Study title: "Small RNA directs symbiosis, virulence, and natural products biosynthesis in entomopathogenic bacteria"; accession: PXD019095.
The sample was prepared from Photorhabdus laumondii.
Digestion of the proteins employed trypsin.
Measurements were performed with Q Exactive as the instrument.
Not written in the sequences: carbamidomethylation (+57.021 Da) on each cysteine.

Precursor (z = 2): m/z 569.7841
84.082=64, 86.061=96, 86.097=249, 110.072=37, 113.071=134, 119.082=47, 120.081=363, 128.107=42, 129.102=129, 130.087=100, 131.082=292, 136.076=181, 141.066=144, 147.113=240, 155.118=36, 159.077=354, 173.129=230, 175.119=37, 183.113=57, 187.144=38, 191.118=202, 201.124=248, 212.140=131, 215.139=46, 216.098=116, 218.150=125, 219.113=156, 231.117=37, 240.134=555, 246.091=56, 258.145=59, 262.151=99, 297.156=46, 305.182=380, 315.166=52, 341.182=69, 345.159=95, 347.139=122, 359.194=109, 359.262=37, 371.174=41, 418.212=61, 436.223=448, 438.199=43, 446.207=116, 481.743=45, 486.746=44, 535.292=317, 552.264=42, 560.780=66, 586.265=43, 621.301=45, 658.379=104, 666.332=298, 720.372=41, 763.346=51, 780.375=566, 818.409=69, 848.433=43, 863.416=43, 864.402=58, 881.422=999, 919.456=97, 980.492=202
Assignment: GTVTNMVMSAK
Probability correct: 99%
Not ruled out: none in contention
PTMs: none | Molecular formula: C46H83N13O16S2 | Precursor mass error: +1.3 ppm | Explained intensity: 71% | Bond coverage: 9 of 10 | Source protein: Sulfatase-like hydrolase/transferase (GPY51_16765, A0A6L9JM76) | Location: 170-180 | Neutral mass: 1137.554 Da
Peak labels: Imm-K-NH3 at 84.08, y1-H2O at 129.10, y1-NH3 at 130.09, a2 at 131.08, b2-H2O at 141.07, y1 at 147.11, b2 at 159.08, y2-NH3 at 201.12, internal TN at 216.10, y2 at 218.15, internal MV at 231.12, b3-H2O at 240.13, internal NM at 246.09, b3 at 258.15, internal VTN-H2O at 297.16, y3 at 305.18, internal VTN at 315.17, b4-H2O at 341.18, internal NMV at 345.16, internal TNM at 347.14, b4 at 359.19, y4-H2O at 418.21, y4 at 436.22, internal VTNM at 446.21, y9-H2O^2 at 481.74, y5 at 535.29, parent-H2O^2 at 560.78, b6-H2O at 586.27, y6 at 666.33, y7-NH3 at 763.35, y7 at 780.38, y8-H2O at 863.42, y8-NH3 at 864.40, y8 at 881.42, y9 at 980.49